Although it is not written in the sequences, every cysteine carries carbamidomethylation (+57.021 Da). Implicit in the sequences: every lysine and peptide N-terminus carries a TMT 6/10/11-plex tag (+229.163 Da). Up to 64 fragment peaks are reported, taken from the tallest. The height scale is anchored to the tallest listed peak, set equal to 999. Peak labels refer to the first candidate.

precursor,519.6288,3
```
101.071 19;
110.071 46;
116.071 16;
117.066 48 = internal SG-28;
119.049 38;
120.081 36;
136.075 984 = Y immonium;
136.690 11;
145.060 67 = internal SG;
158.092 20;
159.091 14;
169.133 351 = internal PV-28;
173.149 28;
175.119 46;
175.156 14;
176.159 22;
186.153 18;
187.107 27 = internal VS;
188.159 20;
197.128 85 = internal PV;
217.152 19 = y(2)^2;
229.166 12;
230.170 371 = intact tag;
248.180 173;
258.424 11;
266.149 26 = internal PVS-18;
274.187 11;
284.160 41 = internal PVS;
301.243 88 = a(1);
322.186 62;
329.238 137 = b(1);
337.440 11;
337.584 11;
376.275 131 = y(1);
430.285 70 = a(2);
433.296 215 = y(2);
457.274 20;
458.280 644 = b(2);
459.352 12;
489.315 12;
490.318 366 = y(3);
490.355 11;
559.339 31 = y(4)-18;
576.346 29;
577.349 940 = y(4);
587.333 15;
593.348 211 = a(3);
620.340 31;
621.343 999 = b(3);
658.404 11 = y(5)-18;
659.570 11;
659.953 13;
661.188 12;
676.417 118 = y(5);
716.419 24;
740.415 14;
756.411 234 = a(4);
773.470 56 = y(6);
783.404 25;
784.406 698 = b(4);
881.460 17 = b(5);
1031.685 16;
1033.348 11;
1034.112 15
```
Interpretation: VEYYPVSGGK
Confidence in the match: 99%
Modifications: only the fixed ones
Chemical formula: C67[13C]8H115N13[15N]2O20
Precursor error: -0.4 ppm
Bonds covered: 9 of 9
Source protein: Collagen alpha-1(XII) chain (Col12a1, Q60847)
Species: Mus musculus
Neutral mass: 1555.865 Da

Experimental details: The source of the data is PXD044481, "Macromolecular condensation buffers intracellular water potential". Sampled organism(s): Mus musculus. Recorded for this sample: material: primary lung fibroblasts; tmt channels: control, hypoosmotic, hyperosmotic, low temperature, high temperature (duplicates) mixed in one run. The proteins underwent trypsin digestion. Instrument used: Q Exactive. Fragmentation used: HCD.